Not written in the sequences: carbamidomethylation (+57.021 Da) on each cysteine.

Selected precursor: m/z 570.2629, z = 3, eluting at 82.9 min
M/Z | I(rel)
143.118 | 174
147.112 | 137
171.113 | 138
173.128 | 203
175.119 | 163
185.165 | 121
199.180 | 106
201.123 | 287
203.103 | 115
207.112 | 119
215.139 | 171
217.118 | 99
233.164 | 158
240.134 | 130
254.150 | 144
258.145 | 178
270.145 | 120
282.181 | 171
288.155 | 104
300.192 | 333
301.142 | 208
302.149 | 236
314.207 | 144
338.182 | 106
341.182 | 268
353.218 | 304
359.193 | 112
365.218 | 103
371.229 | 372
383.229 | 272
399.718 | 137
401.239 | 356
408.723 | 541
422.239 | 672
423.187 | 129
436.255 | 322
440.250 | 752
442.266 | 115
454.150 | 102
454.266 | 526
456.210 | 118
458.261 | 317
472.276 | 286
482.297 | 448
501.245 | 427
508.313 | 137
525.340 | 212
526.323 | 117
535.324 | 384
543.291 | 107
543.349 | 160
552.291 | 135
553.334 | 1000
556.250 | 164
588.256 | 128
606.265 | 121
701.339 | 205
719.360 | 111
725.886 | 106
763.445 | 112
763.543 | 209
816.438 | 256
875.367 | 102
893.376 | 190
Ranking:
- SFHFSLPSSW(diox)YYR - 40%
Assignments: y1 = 175.119 | y2 = 338.182 | y3 = 501.245 | y6 = 893.376 | b5 = 606.265 | y6-H2O = 875.367 | b5-H2O = 588.256 | b6-H2O = 701.339 | a2 = 207.112

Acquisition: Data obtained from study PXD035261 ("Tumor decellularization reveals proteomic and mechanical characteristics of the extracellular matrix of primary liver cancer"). Sample source (organism): Homo sapiens. The protein sample was treated with trypsin for digestion. The measurements used Orbitrap Fusion Lumos as the mass spectrometer and HCD for fragmentation.